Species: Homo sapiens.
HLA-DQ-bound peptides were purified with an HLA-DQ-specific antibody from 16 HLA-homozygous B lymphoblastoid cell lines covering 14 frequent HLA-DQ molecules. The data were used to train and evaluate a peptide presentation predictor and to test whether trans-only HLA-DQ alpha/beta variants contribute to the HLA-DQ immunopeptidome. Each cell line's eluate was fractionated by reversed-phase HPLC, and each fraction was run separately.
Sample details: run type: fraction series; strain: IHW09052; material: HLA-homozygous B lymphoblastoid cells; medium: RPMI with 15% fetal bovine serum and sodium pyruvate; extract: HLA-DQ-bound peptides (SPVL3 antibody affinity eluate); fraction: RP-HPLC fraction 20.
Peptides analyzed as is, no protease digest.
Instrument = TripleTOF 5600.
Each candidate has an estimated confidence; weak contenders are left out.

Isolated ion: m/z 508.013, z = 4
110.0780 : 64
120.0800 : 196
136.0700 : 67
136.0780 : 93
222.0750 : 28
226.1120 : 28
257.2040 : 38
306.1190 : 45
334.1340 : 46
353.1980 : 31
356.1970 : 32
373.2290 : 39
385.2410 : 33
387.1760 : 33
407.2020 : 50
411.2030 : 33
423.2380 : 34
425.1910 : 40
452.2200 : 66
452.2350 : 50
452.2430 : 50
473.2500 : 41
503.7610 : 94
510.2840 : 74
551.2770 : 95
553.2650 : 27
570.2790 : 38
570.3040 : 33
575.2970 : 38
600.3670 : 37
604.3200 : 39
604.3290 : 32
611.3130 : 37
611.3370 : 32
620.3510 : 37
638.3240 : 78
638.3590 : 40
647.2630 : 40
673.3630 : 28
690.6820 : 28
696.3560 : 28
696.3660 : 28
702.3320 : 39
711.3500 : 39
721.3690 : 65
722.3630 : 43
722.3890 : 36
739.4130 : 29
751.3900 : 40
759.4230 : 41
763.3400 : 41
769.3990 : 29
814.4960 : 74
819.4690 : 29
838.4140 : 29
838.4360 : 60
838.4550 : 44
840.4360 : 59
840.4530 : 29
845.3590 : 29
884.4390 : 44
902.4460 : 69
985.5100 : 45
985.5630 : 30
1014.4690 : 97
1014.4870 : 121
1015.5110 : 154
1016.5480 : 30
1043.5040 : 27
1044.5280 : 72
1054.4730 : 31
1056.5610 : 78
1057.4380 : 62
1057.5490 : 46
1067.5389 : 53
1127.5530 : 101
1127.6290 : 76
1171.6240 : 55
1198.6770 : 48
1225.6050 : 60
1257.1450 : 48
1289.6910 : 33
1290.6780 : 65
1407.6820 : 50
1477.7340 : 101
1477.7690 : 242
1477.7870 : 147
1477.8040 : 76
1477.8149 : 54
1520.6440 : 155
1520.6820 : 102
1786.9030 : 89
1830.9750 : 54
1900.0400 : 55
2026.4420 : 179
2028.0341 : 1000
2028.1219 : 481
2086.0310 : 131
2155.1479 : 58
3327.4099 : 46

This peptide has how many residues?
Its length is 18 residues.

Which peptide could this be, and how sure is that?
KADHVSTYAAFVQTHRPT, probability 0.99

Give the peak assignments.
510.28: y4+
611.34: y5+
838.46: y7+
985.51: y8+
1056.56: y9+
1290.68: y11+
696.36: y12++
452.22: b4+
638.32: b6+
902.45: b8+
1044.53: b10+
356.20: y3-NH3+
722.36: y6-NH3+
721.37: b7-H2O+
884.44: b8-H2O+
751.39: b14-H2O++
503.76: parent-NH3++++
120.08: imm. F
136.08: imm. Y